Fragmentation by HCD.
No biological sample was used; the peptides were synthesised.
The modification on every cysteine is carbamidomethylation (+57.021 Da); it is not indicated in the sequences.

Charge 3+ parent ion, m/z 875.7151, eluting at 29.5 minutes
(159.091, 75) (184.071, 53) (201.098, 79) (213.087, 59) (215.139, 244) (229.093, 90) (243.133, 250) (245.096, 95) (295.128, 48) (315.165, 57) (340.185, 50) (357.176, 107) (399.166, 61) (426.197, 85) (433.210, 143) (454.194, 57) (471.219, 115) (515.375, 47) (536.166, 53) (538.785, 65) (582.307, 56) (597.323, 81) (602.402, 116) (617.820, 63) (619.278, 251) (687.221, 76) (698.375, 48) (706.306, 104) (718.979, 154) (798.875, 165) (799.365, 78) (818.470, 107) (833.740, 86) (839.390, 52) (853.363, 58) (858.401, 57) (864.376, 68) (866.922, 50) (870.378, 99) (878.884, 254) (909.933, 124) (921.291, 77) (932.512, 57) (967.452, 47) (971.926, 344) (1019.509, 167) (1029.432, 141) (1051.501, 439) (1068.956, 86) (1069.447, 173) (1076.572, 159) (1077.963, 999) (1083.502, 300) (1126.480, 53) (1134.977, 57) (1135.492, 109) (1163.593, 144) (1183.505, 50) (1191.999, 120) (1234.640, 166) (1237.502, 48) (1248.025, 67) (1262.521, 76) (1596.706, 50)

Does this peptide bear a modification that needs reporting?
Modifications to report: none.

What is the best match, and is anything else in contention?
LENNPDWCCSDASGSNSESLRVK - 99%

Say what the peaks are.
159.091 Imm-W | 201.098 internal NN-28 | 213.087 internal PD | 215.139 a(2) | 229.093 internal NN | 243.133 b(2) | 357.176 b(3) | 399.166 internal PDW | 454.194 b(4)-17 | 471.219 b(4) | 515.375 y(4) | 538.785 y(10)(2+) | 582.307 y(11)(2+) | 602.402 y(5) | 617.820 y(12)(2+) | 798.875 y(15)(2+) | 818.470 y(7) | 870.378 y(16)-17(2+) | 878.884 y(16)(2+) | 932.512 y(8) | 971.926 y(17)(2+) | 1029.432 y(18)(2+) | 1068.956 y(19)-18(2+) | 1069.447 y(19)-17(2+) | 1076.572 y(10) | 1077.963 y(19)(2+) | 1126.480 y(20)-17(2+) | 1134.977 y(20)(2+) | 1163.593 y(11) | 1183.505 y(21)-17(2+) | 1191.999 y(21)(2+) | 1234.640 y(12) | 1248.025 y(22)-17(2+) | 1596.706 y(15)

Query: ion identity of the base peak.
mz=1077.963; ion=y(19)(2+); description=the last 19 residues (PDWCCSDASGSNSESLRVK), charge 2+

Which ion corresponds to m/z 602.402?
The peak at m/z 602.402 is the ion y(5), which here means the last 5 residues (SLRVK), charge 1+.

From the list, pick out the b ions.
b2, b3 and b4.

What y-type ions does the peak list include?
y4, y5, y7, y8, y10, y11, y12, y15, y16, y17, y18, y19, y20 and y21.